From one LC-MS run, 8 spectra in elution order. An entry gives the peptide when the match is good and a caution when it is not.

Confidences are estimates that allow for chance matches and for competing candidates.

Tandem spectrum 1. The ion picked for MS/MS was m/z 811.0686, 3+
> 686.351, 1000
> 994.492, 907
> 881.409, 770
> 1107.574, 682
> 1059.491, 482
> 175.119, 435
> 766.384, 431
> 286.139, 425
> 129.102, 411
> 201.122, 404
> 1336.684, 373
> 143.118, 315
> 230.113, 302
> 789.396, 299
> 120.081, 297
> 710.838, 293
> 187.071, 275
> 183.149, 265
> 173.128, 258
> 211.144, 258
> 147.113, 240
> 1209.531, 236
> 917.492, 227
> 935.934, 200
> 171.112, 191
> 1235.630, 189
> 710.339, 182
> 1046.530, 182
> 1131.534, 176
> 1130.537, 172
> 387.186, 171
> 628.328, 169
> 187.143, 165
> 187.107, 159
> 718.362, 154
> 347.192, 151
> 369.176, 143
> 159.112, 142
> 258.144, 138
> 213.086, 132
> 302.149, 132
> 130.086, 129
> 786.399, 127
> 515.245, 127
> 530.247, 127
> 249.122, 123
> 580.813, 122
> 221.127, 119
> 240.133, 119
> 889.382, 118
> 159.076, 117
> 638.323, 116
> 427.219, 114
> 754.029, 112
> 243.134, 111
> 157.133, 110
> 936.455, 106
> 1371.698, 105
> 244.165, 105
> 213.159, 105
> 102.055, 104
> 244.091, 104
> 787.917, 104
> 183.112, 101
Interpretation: AVN(+0.98)GTDKVTGDPDLEKALEEAEK with an M+1 precursor
ID confidence: good, 90%
Protein's organism: Stylophora pistillata
Peak annotations: 102.055 is immonium E, 129.102 is y1-H2O, 130.086 is y1-NH3, 143.118 is a2, 147.113 is y1, 171.112 is b2, 258.144 is a3, 286.139 is b3, 347.192 is y3, 530.247 is b11++, 686.351 is y12++, 718.362 is y6, 754.029 is y21+++, 786.399 is b8, 789.396 is y7, 917.492 is y8, 1046.530 is y9, 1059.491 is b11, 1130.537 is y21++, 1371.698 is y12

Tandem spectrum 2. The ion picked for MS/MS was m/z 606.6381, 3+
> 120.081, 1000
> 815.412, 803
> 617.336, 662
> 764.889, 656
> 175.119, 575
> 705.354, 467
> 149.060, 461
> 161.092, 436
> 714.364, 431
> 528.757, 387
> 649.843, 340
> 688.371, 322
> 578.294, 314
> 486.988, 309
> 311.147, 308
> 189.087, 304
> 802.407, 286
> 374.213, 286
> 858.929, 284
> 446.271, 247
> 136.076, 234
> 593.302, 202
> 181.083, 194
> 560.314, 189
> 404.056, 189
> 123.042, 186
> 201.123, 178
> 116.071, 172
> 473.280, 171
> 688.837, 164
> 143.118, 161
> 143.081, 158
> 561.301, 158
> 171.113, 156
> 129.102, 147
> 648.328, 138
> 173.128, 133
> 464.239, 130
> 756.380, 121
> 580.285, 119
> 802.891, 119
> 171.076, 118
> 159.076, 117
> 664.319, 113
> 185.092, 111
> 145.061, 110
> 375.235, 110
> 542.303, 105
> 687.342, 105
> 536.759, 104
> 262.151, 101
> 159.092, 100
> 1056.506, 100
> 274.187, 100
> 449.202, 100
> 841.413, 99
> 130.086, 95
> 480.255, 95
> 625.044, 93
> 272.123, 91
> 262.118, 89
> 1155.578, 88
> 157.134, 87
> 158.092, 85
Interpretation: no peptide assigned

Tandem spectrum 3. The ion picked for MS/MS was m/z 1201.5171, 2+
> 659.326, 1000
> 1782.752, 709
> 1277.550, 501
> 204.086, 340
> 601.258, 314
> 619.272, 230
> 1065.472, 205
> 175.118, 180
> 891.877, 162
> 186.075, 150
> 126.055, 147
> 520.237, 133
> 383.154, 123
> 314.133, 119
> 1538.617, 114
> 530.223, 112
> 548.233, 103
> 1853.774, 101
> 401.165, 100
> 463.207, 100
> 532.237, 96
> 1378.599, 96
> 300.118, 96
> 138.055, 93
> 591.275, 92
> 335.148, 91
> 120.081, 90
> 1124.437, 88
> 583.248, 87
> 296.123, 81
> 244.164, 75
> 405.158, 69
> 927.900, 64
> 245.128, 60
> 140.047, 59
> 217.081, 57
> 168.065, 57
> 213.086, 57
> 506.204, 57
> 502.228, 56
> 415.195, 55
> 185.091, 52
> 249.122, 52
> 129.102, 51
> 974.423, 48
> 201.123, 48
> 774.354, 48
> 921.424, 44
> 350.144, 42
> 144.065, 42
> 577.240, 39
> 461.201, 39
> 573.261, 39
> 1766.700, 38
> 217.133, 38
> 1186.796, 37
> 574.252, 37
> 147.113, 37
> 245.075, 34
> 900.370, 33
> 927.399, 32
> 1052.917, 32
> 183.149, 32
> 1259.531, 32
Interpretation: SPDTFAPFC(+57.02)TPDGSFDPVQC(+57.02)R with an M+1 precursor
ID confidence: firm, 99%
Protein's organism: Stylophora pistillata
Peak annotations: 120.081 is immonium F, 175.118 is y1, 185.091 is b2, 213.086 is int PD, 217.081 is int DT, 217.133 is int PF-CO, 245.128 is int PF, 249.122 is int TF, 296.123 is int PDT-H2O, 300.118 is b3, 314.133 is int PDT, 335.148 is y2, 383.154 is b4-H2O, 401.165 is b4, 405.158 is int PFC(+57.02), 461.201 is int PDTF, 463.207 is y3, 506.204 is int PFC(+57.02)T, 520.237 is a5, 530.223 is b5-H2O, 532.237 is int PDTFA, 548.233 is b5, 591.275 is a6, 601.258 is b6-H2O, 619.272 is b6, 659.326 is y5, 774.354 is y6, 891.877 is y15++, 921.424 is y7, 927.399 is y16++, 927.900 is y16++ isotope, 1065.472 is y9, 1277.550 is y11, 1378.599 is y12, 1538.617 is y13, 1782.752 is y15, 1853.774 is y16

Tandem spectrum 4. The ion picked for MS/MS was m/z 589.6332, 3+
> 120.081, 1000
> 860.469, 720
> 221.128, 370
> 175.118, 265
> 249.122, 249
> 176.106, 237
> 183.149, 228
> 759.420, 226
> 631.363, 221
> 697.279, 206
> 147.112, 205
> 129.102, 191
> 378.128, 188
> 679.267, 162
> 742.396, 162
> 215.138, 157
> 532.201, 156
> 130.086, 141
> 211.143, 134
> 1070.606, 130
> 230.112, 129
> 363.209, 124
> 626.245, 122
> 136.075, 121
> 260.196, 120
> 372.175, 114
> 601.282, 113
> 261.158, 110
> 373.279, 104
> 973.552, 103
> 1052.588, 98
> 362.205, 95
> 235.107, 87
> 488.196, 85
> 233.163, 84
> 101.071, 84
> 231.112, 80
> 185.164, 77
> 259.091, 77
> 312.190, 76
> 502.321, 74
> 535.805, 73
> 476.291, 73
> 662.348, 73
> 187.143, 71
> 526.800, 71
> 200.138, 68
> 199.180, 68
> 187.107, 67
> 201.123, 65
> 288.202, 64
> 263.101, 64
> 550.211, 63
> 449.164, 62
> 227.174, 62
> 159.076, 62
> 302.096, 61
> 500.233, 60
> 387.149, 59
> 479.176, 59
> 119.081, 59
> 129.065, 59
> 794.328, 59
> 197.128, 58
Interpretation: FTFDN(+0.98)APITQEELIK
ID confidence: good, 95%
Peak annotations: 101.071 is immonium Q, 120.081 is immonium F, 129.102 is y1-H2O, 130.086 is y1-NH3, 147.112 is y1, 183.149 is int PI-CO, 187.143 is y3++, 197.128 is int IT-H2O, 199.180 is int LI-CO, 211.143 is int PI, 215.138 is int IT, 221.128 is a2, 227.174 is int LI, 230.112 is int TQ, 231.112 is b2-H2O, 235.107 is int FD-CO, 249.122 is b2, 259.091 is int EE, 260.196 is y2, 263.101 is int FD, 302.096 is int DN(+0.98)A, 312.190 is int PIT, 372.175 is int EEL, 373.279 is y3, 378.128 is int FDN(+0.98), 387.149 is int QEE, 449.164 is int FDN(+0.98)A, 479.176 is int TFDN(+0.98), 488.196 is int TQEE, 500.233 is int QEEL, 502.321 is y4, 526.800 is y9-H2O++, 535.805 is y9++, 626.245 is b5, 631.363 is y5, 679.267 is b6-H2O, 697.279 is b6, 742.396 is y6-NH3, 759.420 is y6, 794.328 is b7, 860.469 is y7, 973.552 is y8, 1052.588 is y9-H2O, 1070.606 is y9

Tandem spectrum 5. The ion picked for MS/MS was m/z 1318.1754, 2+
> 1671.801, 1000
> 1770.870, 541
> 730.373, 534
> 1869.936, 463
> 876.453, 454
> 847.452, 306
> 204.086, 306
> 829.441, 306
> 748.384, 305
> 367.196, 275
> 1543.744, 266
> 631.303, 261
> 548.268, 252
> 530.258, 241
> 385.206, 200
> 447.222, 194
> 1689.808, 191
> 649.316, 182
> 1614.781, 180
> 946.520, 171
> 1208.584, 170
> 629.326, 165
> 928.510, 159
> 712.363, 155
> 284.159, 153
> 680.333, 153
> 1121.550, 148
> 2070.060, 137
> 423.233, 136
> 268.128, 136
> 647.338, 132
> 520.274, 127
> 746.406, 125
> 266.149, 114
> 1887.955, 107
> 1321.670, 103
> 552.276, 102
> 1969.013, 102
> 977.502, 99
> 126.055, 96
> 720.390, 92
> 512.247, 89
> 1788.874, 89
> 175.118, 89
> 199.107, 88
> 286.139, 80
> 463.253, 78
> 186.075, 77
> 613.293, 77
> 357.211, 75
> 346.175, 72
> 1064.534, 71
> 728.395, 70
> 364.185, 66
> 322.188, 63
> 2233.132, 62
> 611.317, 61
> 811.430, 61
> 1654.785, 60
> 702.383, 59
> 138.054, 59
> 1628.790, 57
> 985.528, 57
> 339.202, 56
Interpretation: TPSVYTVVVGAH(+15.99)SLSGSTPVQETFR
ID confidence: fair, 70%
Peak annotations: 175.118 is y1, 199.107 is b2, 266.149 is int PSV-H2O, 268.128 is b3-H2O, 284.159 is int PSV, 286.139 is b3, 322.188 is y2, 346.175 is int VYT-H2O, 357.211 is a4, 364.185 is int VYT, 367.196 is b4-H2O, 385.206 is b4, 423.233 is y3, 447.222 is int PSVY, 463.253 is int VYTV, 520.274 is a5, 530.258 is b5-H2O, 548.268 is b5, 552.276 is y4, 631.303 is b6-H2O, 647.338 is int PSVYTV, 649.316 is b6, 680.333 is y5, 720.390 is a7, 730.373 is b7-H2O, 748.384 is b7, 829.441 is b8-H2O, 847.452 is b8, 876.453 is y7, 928.510 is b9-H2O, 946.520 is b9, 977.502 is y8, 985.528 is b10-H2O, 1064.534 is y9, 1121.550 is y10, 1208.584 is y11, 1321.670 is y12, 1543.744 is y14-H2O, 1614.781 is y15-H2O, 1671.801 is y16-H2O, 1689.808 is y16, 1770.870 is y17-H2O, 1788.874 is y17, 1869.936 is y18-H2O, 1887.955 is y18, 1969.013 is y19-H2O, 2070.060 is y20-H2O, 2233.132 is y21-H2O

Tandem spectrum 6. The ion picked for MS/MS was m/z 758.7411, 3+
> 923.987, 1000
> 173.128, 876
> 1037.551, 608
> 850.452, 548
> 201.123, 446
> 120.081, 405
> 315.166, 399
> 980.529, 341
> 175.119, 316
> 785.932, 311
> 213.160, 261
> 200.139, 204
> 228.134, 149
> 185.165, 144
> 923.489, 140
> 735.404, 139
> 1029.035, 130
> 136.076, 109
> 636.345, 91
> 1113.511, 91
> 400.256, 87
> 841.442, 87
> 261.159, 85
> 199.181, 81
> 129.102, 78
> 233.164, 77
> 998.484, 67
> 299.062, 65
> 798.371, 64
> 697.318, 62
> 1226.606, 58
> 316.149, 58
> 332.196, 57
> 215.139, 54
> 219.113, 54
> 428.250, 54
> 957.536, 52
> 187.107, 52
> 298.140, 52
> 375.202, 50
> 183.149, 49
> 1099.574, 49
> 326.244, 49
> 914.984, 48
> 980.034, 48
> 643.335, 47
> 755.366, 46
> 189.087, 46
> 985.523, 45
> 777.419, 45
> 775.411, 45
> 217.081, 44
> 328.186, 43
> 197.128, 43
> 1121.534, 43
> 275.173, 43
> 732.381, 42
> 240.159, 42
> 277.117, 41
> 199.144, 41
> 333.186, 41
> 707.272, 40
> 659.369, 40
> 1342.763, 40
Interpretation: SLNLFETGIRGEGIQELLQ(+0.98)R
ID confidence: fair, 80%
Close rivals: SLNLFETGIRGEGIQ(+0.98)ELLQR (speculative, 5%)
Protein's organism: Stylophora pistillata
Peak annotations for the first candidate: 120.081 is immonium F, 173.128 is a2, 175.119 is y1, 200.139 is int LN-CO, 201.123 is b2, 228.134 is int LN, 233.164 is int LF-CO, 261.159 is int LF, 277.117 is int FE, 298.140 is b3-NH3, 315.166 is b3, 375.202 is int NLF, 400.256 is a4, 428.250 is b4, 659.369 is y5, 735.404 is y13++, 777.419 is y14-NH3++, 785.932 is y14++, 841.442 is y15-H2O++, 850.452 is y15++, 914.984 is y16-H2O++, 923.987 is y16++, 957.536 is y8, 980.529 is y17++, 1029.035 is y18-NH3++, 1037.551 is y18++

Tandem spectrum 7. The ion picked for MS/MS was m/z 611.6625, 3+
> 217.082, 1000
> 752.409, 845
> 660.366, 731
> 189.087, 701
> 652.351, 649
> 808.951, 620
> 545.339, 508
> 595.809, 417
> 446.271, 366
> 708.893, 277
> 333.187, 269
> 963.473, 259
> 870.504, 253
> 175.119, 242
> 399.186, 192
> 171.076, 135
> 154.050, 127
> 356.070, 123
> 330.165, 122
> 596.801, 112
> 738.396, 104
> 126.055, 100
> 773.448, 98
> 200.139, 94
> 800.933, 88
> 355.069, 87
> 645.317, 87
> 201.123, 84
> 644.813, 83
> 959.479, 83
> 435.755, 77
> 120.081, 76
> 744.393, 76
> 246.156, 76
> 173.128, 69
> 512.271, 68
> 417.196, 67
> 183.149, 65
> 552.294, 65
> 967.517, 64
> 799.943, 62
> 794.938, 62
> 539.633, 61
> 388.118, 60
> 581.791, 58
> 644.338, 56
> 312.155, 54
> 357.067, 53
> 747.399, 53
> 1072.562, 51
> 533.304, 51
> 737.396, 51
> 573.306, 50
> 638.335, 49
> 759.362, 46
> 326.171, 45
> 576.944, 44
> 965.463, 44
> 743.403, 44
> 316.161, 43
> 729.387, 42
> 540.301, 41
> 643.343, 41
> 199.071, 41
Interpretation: unidentified

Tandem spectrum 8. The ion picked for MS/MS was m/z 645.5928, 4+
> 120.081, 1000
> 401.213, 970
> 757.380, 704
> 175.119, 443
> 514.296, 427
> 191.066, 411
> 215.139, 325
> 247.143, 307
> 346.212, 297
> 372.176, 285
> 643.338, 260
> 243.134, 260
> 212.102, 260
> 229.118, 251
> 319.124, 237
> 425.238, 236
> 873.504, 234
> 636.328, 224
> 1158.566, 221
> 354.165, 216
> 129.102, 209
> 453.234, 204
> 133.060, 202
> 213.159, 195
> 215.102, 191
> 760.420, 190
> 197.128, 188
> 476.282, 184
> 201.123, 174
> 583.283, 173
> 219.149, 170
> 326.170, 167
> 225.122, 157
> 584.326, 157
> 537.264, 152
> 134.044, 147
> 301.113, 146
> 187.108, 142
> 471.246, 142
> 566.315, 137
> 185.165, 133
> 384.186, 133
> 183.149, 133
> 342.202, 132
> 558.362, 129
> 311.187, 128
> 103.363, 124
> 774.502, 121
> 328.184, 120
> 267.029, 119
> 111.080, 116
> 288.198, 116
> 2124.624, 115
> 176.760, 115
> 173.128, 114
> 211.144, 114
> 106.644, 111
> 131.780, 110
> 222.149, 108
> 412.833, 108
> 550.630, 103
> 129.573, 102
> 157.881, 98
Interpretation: ELEVISPNPLDVISTNVNEIPER with an M+2 precursor
ID confidence: firm, 99%
Protein's organism: Stylophora pistillata
Peak annotations: 175.119 is y1, 215.139 is a2, 225.122 is b2-H2O, 243.134 is b2, 326.170 is int PLD, 328.184 is int LDV, 342.202 is int LEV, 354.165 is b3-H2O, 372.176 is b3, 384.186 is y3-NH3, 401.213 is y3, 425.238 is int PLDV, 453.234 is b4-H2O, 471.246 is b4, 514.296 is y4, 537.264 is int PNPLD, 566.315 is b5-H2O, 584.326 is b5, 636.328 is y11++, 643.338 is y5, 757.380 is y6, 1158.566 is y10

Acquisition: The sample under study is from Stylophora pistillata. Conditions of this sample: material: skeleton (cleaned skeletal powder); treatment: BS3 cross-linking; extract: EDTA-insoluble skeletal organic matrix. The proteins were cleaved with trypsin. Run on Q Exactive HF.